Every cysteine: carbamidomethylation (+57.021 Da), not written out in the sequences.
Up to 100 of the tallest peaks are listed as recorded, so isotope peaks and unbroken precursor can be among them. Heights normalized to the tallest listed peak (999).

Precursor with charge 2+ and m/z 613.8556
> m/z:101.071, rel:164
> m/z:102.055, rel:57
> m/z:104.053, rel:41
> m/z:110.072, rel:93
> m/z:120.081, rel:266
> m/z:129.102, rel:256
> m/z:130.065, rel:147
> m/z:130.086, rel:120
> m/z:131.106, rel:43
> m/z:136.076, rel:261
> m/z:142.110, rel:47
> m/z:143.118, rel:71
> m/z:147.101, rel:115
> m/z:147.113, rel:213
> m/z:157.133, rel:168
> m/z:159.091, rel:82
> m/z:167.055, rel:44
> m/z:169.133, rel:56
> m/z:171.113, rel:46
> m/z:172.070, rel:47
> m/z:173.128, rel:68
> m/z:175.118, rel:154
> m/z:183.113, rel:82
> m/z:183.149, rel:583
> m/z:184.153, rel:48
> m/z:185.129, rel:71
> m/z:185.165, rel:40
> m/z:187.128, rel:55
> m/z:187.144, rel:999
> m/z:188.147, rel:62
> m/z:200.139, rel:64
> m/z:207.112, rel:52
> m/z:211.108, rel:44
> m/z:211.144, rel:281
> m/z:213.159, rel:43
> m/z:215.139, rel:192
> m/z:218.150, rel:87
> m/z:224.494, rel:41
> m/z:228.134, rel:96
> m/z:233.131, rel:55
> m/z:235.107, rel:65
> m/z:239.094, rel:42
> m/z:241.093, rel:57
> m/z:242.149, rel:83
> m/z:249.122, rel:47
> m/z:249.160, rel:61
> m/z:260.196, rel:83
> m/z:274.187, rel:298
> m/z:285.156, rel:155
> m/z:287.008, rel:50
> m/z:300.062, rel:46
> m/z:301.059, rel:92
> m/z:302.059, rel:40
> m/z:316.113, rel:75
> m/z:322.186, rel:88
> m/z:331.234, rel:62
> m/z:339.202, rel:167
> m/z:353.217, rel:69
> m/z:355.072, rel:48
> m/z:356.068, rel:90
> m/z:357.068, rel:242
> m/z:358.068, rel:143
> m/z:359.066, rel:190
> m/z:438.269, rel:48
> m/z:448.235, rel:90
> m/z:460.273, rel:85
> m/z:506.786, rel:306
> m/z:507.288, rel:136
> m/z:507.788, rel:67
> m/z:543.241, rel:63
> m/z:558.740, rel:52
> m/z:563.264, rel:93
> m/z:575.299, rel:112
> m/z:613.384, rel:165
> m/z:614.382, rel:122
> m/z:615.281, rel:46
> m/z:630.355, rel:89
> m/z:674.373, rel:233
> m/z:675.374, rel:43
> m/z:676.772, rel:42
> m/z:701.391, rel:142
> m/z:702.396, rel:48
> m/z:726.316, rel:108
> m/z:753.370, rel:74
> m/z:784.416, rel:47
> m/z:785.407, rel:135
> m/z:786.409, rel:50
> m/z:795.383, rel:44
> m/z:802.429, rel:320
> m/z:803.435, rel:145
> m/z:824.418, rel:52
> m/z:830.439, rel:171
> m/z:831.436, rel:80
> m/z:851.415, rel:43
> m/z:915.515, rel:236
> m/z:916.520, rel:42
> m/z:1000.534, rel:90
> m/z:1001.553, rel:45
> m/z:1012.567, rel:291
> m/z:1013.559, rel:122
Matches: {"TLPLQVDEALK": "99%"}
Calculated monoisotopic mass: 1225.6918 Da
Matched intensity: 40%
Bonds covered: 9 of 10
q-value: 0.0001
Source protein: Uncharacterized protein (CHLRE_10g430700v5, A0A2K3D9U8)
Protein positions: 530-540
Taxon: Chlamydomonas reinhardtii
Matched peaks: imm(Q) at 101.071, imm(E) at 102.055, y1-H2O at 129.102, y1-NH3 at 130.086, y1 at 147.113, a2 at 187.144, a2 M+1 at 188.147, b2 at 215.139, y2 at 260.196, DEA internal at 316.113, y3 at 331.234, PLQ internal at 339.202, PLQV internal at 438.269, y4 at 460.273, y9++ at 506.786, y9++ M+1 at 507.288, y9++ M+2 at 507.788, y5 at 575.299, y6 at 674.373, y6 M+1 at 675.374, y7-H2O at 784.416, y7-NH3 at 785.407, y7-NH3 M+1 at 786.409, y7 at 802.429, y7 M+1 at 803.435, y8 at 915.515, y8 M+1 at 916.520, y9 at 1012.567
Probable second peptide in the scan: LNGLEAALGDVR (2+, m/z 614.34): y1 at 175.118, b2 at 228.134, y2 at 274.187, b3 at 285.156, y6 at 630.355, y7 at 701.391, y8 at 830.439, y10 at 1000.534

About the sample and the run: The sample comes from Chlamydomonas reinhardtii. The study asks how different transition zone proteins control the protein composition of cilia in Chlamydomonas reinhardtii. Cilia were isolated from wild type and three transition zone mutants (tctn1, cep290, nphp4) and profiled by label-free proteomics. Recorded for this sample: strain: 21gr (CC-1690, mt+); genotype: wild type; material: cilia. Proteolytic enzyme: trypsin. The spectra come from Q Exactive HF, and fragmentation was by HCD.